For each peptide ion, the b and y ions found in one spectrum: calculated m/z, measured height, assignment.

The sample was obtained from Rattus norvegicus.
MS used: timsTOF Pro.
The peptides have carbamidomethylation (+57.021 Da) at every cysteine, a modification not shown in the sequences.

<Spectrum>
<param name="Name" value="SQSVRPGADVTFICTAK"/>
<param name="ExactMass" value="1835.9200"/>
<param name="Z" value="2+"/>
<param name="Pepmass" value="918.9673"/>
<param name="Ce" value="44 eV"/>
<mz_values>655.352 218.150 898.438 1098.554 1358.706 1054.524 712.374 592.312</mz_values>
<intensity_values>100 81 75 64 53 52 42 11</intensity_values>
<label>"b6" "y2" "b9" "b11" "b13" "y9" "b7" "y5"</label>
</Spectrum>

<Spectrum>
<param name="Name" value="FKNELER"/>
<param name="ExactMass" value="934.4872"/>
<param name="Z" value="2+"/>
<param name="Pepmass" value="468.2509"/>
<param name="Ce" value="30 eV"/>
<mz_values>660.331 546.288 304.162 276.171 390.214 417.246 761.383 788.426 632.340</mz_values>
<intensity_values>100 23 20 19 18 17 16 13 13</intensity_values>
<label>"y5" "y4" "y2" "b2" "b3" "y3" "b6" "y6" "b5"</label>
</Spectrum>

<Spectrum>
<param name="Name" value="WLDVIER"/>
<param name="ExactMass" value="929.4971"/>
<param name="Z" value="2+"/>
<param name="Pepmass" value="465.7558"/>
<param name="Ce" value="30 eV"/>
<mz_values>631.341 516.314 744.425 417.246 300.171</mz_values>
<intensity_values>100 90 88 76 32</intensity_values>
<label>"y5" "y4" "y6" "y3" "b2"</label>
</Spectrum>

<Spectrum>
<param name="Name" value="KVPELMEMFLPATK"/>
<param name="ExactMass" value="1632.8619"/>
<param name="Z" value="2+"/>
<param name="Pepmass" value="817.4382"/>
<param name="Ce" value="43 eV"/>
<mz_values>416.250 1067.526 228.171 529.334 248.160 1105.542 936.486 827.433 958.474 567.350 676.403 807.443 1406.706 319.198 1505.774 698.391 1180.610 1218.626 1386.716 1309.653</mz_values>
<intensity_values>100 68 52 50 46 42 39 35 34 34 32 30 29 26 26 17 17 14 12 11</intensity_values>
<label>"y4" "y9" "b2" "y5" "y2" "b9" "y8" "b7" "b8" "b5" "y6" "y7" "y12" "y3" "y13" "b6" "y10" "b10" "b12" "y11"</label>
</Spectrum>

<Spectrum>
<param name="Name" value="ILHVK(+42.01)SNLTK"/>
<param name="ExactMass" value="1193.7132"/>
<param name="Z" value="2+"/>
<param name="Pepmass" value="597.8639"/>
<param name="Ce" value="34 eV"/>
<mz_values>248.160 831.493 364.234 732.425 968.552 562.320 947.567 361.245 475.287 633.408 834.483 720.440 1081.636 463.303</mz_values>
<intensity_values>100 76 75 71 58 57 57 54 52 52 50 38 38 37</intensity_values>
<label>"y2" "y7" "b3" "y6" "y8" "y5" "b8" "y3" "y4" "b5" "b7" "b6" "y9" "b4"</label>
</Spectrum>

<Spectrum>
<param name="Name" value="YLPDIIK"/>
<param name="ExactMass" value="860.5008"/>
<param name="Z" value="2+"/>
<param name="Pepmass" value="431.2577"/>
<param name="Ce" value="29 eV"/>
<mz_values>585.361 488.308 277.155 373.281 260.197 698.445</mz_values>
<intensity_values>100 73 54 53 42 38</intensity_values>
<label>"y5" "y4" "b2" "y3" "y2" "y6"</label>
</Spectrum>

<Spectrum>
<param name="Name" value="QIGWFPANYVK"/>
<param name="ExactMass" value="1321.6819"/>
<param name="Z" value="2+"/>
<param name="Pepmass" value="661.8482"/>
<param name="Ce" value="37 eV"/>
<mz_values>1081.547 838.446 485.251 691.377 242.150 594.325 1024.525</mz_values>
<intensity_values>100 72 53 50 45 33 9</intensity_values>
<label>"y9" "y7" "b4" "y6" "b2" "y5" "y8"</label>
</Spectrum>

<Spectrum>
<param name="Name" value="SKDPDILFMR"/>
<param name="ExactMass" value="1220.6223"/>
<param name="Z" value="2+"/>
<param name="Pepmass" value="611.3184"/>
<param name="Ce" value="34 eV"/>
<mz_values>891.476 916.477 1006.503 656.325 679.396 428.214 566.312 453.228 794.423 331.161</mz_values>
<intensity_values>100 52 48 44 38 29 28 28 26 25</intensity_values>
<label>"y7" "b8" "y8" "b6" "y5" "b4" "y4" "y3" "y6" "b3"</label>
</Spectrum>

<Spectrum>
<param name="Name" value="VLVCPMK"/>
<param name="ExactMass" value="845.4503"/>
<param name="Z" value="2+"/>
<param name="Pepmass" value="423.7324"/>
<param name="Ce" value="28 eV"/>
<mz_values>634.305 535.237 278.153 375.206 747.389</mz_values>
<intensity_values>100 84 56 55 29</intensity_values>
<label>"y5" "y4" "y2" "y3" "y6"</label>
</Spectrum>